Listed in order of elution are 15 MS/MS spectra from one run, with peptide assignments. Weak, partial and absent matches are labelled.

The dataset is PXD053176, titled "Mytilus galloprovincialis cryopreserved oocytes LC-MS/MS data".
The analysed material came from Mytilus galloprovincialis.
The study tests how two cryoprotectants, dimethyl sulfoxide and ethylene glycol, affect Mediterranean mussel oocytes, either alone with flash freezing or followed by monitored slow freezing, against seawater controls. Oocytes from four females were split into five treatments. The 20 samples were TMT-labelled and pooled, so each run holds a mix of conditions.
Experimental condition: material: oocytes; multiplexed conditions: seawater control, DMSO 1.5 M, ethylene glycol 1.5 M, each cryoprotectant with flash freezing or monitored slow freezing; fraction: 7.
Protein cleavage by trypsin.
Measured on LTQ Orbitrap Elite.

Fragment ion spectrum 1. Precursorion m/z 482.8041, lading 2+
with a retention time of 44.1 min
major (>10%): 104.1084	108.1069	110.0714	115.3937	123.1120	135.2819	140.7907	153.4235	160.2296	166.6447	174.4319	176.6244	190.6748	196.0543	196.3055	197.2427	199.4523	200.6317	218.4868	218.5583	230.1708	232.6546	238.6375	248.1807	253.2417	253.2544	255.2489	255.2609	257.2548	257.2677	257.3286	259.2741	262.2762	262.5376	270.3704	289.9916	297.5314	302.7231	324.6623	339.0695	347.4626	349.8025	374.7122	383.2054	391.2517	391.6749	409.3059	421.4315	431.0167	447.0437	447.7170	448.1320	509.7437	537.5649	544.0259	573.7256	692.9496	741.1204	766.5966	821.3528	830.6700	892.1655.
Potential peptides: no confident match

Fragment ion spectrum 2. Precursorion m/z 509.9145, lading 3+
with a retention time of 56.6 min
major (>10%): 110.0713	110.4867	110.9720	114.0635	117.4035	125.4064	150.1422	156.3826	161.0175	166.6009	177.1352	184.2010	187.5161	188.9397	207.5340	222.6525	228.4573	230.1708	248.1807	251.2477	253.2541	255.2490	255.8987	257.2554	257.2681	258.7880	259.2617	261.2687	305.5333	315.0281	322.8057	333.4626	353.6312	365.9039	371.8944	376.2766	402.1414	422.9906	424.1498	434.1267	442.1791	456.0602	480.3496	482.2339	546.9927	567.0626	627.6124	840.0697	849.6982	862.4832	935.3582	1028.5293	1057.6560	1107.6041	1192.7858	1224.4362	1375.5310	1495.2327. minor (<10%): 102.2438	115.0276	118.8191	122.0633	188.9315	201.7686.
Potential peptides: no reliable match

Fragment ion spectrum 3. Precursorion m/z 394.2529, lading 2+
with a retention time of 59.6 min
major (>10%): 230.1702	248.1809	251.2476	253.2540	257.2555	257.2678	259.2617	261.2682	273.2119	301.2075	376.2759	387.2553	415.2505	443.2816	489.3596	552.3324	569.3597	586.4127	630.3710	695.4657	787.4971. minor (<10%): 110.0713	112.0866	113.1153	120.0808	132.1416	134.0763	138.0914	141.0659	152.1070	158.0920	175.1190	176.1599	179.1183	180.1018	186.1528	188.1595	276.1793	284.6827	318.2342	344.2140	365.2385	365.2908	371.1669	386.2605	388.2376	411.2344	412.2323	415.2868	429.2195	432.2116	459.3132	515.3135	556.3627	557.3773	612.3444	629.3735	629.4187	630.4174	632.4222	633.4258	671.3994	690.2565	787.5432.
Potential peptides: not identified

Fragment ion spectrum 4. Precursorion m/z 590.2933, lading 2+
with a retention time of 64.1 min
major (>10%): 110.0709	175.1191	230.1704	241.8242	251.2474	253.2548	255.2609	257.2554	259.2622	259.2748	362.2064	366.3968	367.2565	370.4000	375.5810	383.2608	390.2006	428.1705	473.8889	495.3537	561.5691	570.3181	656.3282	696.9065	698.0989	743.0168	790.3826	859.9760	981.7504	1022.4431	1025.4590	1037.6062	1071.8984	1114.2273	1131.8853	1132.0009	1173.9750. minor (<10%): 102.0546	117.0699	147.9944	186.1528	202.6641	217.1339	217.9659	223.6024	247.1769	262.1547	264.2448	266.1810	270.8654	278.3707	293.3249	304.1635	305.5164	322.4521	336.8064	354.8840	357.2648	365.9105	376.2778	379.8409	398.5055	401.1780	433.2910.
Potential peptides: no reliable match

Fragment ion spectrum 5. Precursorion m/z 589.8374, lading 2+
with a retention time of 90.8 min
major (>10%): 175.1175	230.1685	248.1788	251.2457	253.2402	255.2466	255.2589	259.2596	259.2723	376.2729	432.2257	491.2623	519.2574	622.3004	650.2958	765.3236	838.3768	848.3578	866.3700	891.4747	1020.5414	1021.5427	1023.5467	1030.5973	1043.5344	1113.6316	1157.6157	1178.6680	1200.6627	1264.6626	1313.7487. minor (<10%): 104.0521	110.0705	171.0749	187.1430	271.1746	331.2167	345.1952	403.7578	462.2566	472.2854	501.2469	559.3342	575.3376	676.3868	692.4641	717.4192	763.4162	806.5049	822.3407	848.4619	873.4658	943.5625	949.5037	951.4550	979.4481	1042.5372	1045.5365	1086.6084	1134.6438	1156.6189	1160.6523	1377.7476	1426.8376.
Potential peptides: no confident match

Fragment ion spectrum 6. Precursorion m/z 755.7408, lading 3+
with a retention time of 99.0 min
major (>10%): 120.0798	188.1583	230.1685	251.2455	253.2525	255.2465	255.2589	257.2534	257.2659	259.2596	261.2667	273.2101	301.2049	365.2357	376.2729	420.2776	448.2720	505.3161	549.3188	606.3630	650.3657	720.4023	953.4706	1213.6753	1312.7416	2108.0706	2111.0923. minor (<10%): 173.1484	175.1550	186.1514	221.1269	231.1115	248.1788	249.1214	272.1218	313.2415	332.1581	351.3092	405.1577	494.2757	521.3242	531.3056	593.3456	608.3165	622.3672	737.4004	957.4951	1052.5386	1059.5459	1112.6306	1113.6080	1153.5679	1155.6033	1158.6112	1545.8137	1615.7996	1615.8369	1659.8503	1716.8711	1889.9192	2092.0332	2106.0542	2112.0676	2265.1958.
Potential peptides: unknown

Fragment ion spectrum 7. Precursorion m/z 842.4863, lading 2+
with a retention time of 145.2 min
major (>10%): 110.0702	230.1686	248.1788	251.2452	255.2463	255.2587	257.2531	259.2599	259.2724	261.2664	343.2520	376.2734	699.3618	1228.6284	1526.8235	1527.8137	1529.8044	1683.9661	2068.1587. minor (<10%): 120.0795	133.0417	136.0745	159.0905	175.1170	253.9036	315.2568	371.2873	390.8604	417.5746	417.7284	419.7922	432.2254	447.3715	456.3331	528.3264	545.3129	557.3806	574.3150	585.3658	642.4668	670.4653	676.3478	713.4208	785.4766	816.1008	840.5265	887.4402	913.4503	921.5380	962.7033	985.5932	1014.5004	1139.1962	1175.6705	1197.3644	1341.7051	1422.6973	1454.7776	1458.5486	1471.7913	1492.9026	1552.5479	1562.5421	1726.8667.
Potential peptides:
#1 [+229.1629]-LITLTVDYC[+57.0215]K[+229.1629] (prob. 90%)
Peak assignments: 1683.97 = parent; 230.17 = cleaved tag; 376.27 = y1; 343.25 = b1; 699.36 = y3; 1228.63 = y8; 456.33 = b2; 136.07 = imm. Y; 1014.50 = y6; 985.59 = b7; 315.26 = a1; 913.45 = y5; 557.38 = b3; 642.47 = a4; 1341.71 = y9; 670.47 = b4; 133.04 = imm. C(cam)

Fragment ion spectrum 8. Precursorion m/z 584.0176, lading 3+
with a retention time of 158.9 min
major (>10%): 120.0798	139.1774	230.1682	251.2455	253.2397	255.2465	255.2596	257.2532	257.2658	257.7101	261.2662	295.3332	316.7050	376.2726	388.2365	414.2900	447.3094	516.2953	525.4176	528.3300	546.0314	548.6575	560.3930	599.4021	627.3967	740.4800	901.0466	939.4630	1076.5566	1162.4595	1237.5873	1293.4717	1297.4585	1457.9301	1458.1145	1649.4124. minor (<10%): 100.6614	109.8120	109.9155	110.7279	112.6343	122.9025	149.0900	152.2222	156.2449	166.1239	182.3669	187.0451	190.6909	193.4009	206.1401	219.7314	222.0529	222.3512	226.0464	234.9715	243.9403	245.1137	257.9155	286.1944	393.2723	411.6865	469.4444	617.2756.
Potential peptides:
#1 [+229.1629]-LANVLFSSELAK[+229.1629] (prob. 95%)
Peak assignments: 627.40 = b4; 528.33 = b3; 120.08 = imm. F; 740.48 = b5; 376.27 = y1; 447.31 = y2; 230.17 = cleaved tag; 599.40 = a4; 560.39 = y3; 414.29 = b2

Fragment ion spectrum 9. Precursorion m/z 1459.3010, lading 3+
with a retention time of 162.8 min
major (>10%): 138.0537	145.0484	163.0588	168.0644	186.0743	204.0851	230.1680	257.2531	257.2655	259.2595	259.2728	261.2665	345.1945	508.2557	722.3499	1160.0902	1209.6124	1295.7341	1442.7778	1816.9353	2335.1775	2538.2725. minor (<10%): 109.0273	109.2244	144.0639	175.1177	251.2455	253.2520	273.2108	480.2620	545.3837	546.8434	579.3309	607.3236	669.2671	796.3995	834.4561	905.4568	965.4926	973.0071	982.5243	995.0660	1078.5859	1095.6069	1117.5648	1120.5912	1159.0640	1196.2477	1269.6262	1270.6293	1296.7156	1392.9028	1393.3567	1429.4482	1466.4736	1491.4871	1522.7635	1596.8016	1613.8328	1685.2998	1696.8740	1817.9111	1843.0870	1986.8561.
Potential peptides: unassigned

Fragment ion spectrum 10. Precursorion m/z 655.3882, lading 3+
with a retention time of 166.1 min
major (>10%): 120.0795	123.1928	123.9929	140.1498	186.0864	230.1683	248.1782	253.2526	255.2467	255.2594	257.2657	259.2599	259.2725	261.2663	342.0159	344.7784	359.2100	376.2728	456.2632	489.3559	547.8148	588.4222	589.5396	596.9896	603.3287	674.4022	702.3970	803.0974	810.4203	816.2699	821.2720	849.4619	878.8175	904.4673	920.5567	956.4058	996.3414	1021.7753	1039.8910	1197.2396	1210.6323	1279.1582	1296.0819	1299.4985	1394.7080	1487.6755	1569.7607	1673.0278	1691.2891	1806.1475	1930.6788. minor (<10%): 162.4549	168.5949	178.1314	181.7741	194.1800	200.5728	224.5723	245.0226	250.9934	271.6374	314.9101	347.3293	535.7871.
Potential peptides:
#1 [+229.1629]-EPFVFTLGAGQVIK[+229.1629] (prob. 98%)
Peak assignments: 702.40 = b4; 120.08 = imm. F; 489.36 = y2; 603.33 = b3; 376.27 = y1; 230.17 = cleaved tag; 674.40 = a4; 359.21 = b1; 588.42 = y3; 849.46 = b5; 186.09 = int. GAG; 456.26 = b2

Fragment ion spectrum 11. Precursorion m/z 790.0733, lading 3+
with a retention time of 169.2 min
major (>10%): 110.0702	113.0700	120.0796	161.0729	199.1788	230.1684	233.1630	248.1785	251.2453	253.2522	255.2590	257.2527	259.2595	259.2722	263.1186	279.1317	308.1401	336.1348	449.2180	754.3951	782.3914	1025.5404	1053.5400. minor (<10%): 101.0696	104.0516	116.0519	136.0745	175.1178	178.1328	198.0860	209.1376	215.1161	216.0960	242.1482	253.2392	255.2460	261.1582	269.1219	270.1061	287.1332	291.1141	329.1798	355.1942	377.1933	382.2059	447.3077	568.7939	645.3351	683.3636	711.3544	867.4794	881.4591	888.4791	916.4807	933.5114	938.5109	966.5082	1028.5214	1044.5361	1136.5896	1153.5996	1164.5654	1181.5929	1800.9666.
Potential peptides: not identified

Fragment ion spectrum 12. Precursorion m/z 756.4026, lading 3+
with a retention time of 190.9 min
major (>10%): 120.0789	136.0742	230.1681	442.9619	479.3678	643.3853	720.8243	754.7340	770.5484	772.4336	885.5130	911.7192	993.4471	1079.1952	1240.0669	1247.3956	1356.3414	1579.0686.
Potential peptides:
#1 [+229.1629]-AITQELLYLGC[+57.0215]NVMVASR (prob. 60%)
#2 none of these (prob. 40%)
Peak assignments: 772.43 = b5; 993.45 = y9; 885.51 = b6; 230.17 = cleaved tag; 643.39 = b4; 136.07 = imm. Y

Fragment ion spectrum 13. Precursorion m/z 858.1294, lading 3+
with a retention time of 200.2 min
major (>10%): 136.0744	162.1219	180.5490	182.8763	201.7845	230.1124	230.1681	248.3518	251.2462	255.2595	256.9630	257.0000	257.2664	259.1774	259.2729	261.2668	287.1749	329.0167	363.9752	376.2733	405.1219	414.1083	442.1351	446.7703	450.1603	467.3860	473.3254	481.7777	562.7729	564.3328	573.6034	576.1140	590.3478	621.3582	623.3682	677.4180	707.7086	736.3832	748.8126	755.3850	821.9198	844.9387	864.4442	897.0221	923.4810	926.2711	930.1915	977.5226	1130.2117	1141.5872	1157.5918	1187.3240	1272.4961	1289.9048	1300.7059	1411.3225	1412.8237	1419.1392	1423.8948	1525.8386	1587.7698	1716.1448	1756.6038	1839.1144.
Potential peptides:
#1 [+229.1629]-LFMDQIYVTQIDQAIGMK[+229.1629] (prob. 85%)
#2 none of these (prob. 15%)
Peak assignments: 864.44 = b5; 977.52 = b6; 136.07 = imm. Y; 230.17 = cleaved tag; 564.33 = y3; 736.38 = b4; 376.27 = y1; 621.36 = b3; 677.42 = y4

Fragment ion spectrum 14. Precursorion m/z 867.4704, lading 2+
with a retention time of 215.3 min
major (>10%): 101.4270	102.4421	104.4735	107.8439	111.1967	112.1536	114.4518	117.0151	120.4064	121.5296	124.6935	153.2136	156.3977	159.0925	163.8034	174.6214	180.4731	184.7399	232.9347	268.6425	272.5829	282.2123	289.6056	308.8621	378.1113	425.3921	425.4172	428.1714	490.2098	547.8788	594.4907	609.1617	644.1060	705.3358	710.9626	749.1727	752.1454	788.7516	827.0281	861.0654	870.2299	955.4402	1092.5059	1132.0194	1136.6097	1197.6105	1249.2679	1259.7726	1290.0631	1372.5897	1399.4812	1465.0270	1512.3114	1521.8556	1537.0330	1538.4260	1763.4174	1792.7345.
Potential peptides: unassigned

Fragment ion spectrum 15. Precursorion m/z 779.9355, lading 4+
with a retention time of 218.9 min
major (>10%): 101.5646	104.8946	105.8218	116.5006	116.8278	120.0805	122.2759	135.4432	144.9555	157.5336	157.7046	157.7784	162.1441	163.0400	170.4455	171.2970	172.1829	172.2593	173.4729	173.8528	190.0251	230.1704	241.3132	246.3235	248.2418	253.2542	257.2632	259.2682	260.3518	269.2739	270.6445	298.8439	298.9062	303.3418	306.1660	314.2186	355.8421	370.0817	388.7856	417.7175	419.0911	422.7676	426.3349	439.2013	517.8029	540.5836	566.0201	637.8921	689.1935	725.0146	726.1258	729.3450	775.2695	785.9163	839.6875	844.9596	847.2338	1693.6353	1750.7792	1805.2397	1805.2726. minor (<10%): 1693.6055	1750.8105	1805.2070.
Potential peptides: no reliable match